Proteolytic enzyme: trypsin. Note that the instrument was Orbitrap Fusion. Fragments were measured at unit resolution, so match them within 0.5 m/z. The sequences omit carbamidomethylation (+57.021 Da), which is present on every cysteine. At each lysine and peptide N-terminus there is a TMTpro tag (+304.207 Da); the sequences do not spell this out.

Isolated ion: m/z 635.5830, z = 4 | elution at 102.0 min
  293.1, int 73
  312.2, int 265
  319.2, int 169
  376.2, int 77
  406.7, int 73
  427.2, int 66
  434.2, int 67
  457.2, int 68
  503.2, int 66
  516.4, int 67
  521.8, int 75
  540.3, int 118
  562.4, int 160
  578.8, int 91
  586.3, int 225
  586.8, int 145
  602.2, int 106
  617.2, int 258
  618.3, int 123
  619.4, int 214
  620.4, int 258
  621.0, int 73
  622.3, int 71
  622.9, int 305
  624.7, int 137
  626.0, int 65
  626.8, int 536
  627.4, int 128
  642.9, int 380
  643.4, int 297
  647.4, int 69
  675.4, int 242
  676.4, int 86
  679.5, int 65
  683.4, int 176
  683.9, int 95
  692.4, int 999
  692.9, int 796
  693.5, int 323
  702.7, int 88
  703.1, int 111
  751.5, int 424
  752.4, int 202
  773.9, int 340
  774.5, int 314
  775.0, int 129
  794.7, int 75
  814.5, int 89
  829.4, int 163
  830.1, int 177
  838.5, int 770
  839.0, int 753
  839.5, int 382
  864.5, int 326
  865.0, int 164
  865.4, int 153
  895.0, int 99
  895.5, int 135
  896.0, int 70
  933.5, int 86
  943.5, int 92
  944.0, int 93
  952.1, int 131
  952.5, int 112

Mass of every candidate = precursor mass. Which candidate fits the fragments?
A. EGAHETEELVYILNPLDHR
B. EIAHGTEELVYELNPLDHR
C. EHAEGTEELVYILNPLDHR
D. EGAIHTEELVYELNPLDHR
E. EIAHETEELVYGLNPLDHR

Selected: D, EGAIHTEELVYELNPLDHR. Series b and y, matched ions: 16 for A, 21 for B, 14 for C, 24 for D and 14 for E.

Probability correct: 0.99
Marked peaks: 312.2 -> y2, 319.2 -> y5++, 376.2 -> y6++, 406.7 -> b5++, 427.2 -> y3, 434.2 -> b1, 521.8 -> b7++, 540.3 -> y4, 562.4 -> b3, 578.8 -> y9++, 586.3 -> b8++, 619.4 -> y5-H2O or y10-H2O++, 642.9 -> b9++, 675.4 -> b4, 676.4 -> b4 13C, 692.4 -> b10++, 703.1 -> y18+++, 751.5 -> y6, 752.4 -> y6 13C, 773.9 -> b11++, 838.5 -> b12++, 864.5 -> y7, 895.0 -> b13++, 952.1 -> b14++